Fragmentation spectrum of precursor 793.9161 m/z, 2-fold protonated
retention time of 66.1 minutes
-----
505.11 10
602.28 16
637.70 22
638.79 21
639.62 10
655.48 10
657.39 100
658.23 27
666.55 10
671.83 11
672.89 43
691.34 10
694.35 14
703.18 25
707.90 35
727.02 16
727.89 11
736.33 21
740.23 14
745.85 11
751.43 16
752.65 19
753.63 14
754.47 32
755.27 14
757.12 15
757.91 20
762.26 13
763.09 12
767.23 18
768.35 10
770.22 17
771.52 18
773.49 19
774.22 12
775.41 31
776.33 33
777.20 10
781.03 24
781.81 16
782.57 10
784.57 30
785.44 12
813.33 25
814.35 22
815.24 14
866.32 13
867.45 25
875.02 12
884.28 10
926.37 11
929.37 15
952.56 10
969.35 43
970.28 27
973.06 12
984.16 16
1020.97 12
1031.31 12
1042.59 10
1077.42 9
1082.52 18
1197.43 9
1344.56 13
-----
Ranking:
- IEFDICYTSVLKR: 99%
PTMs: none
Elemental formula: C72H115N17O21S
Theoretical neutral mass: 1585.8174 Da
Precursor mass error: +0.1 ppm
Bonds covered: 6 of 12
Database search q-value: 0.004
Residues the ladder does not order: I1-E2, C6-Y7, S9-R13
Peak annotations:
* 505.11 = b4
* 602.28 = y5
* 672.89 = y11 2+
* 703.18 = y6 or b6-H2O
* 784.57 = prec-H2O 2+
* 866.32 = y7 or b7-H2O
* 884.28 = b7
* 969.35 = y8
* 970.28 = y8 13C
* 1082.52 = y9
* 1197.43 = y10
* 1344.56 = y11

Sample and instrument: Proteins were digested with trypsin. Fragmentation method: CID. MS2 resolution: low (0.5 m/z tolerance).